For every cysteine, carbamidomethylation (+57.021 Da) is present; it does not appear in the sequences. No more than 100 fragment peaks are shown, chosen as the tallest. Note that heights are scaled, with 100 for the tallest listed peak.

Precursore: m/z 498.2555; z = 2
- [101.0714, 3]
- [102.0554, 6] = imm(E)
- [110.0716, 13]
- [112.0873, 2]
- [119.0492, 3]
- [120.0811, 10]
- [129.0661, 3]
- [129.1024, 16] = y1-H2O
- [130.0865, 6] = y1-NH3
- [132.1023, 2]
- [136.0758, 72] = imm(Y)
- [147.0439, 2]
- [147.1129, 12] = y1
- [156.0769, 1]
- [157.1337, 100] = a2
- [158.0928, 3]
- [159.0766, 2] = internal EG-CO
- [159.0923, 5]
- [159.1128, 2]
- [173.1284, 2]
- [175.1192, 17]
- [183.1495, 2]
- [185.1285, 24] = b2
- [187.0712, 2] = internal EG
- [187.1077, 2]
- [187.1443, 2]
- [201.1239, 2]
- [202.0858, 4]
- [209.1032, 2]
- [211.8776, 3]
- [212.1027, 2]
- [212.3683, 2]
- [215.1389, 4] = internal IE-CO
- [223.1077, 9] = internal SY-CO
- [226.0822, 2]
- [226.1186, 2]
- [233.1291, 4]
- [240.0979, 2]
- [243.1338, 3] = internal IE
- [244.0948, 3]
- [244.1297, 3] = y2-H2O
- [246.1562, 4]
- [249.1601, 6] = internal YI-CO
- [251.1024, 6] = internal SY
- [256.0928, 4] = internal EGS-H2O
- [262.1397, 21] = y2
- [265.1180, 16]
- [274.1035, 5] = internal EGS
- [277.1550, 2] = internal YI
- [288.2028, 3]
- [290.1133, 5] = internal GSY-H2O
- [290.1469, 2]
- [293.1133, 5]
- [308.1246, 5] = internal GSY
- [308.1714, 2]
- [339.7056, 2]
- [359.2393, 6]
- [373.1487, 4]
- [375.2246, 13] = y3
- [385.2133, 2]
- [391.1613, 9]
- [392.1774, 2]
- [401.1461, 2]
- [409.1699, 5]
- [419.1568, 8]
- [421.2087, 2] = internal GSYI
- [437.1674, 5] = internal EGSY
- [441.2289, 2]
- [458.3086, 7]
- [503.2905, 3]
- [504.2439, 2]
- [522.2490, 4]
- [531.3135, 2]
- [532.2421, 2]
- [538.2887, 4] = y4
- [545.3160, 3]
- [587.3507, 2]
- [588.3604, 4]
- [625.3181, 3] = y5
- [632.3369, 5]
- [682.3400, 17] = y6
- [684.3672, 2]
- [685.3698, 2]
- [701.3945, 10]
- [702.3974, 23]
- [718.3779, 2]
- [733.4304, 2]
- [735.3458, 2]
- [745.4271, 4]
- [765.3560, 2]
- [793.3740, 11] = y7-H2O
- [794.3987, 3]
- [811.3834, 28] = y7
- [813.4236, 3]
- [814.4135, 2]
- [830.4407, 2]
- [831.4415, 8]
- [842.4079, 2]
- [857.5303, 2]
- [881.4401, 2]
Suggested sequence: AIEGSYIDK
Confidence: 0.99
Lower-ranked matches: n/a
PTMs: none
Formula: C44H70N10O16
Calculated mass: 994.4971 Da
Precursor error: -0.7 ppm
Bonds covered: 7 of 8
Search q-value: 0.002
Protein's organism: Saccharomyces cerevisiae
Peptide ends: one end was not made by the enzyme

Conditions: Taxonomy: Saccharomyces cerevisiae. Conditions of this sample: material: affinity-purified protein complexes from cell lysate; medium: YPD rich medium; time: grown to OD600 1.0; extract: anti-FLAG or IgG bead affinity purification, on-bead trypsin digest. Peptides were generated by digestion with trypsin. The instrument in this experiment was Q Exactive HF; ions were fragmented by HCD.